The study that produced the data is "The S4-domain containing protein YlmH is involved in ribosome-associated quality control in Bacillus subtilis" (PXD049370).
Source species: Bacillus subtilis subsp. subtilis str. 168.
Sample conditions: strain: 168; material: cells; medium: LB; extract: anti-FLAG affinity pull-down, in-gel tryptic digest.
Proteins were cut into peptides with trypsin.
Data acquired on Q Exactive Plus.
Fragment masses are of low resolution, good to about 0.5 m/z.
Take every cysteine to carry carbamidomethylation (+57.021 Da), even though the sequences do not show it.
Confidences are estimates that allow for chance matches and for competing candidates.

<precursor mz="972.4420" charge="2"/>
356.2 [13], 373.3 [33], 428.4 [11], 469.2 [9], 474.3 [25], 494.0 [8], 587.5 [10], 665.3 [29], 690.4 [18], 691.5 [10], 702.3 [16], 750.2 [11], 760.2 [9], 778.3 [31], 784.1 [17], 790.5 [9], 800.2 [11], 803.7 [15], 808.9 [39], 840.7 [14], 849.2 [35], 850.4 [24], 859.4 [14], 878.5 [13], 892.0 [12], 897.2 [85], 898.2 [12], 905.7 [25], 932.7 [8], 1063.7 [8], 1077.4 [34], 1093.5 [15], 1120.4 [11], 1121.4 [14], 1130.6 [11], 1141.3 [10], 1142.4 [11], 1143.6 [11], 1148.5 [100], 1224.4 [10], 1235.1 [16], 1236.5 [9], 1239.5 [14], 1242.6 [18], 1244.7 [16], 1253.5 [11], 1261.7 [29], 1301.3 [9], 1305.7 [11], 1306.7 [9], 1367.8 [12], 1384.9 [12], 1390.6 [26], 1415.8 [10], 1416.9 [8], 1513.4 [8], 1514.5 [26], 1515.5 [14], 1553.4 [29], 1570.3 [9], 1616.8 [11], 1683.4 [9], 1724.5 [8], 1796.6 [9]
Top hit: EPTPEEIAEDMDLTPEK - high
Modifications: none | Molecular formula: C82H130N18O34S | Calculated monoisotopic mass: 1942.8718 Da | Precursor mass error: -1.2 ppm | Intensity explained: 45% | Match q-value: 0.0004 | Protein: RNA polymerase sigma factor SigA (sigA, P06224) | Measured neutral mass: 1942.869 Da | Residues the ladder does not order: E1-P2, P4-E5, E9-M11, P15-K17
What each peak is:
356.2 → y3-NH3
373.3 → y3
474.3 → y4
587.5 → y5
665.3 → b6-H2O
702.3 → y6
778.3 → b7-H2O
808.9 → y14^2
849.2 → b8-H2O
850.4 → b8-H2O+i
859.4 → y15^2
1077.4 → y9
1093.5 → b10-H2O
1148.5 → y10
1224.4 → b11-H2O
1242.6 → b11
1261.7 → y11
1390.6 → y12
1616.8 → y14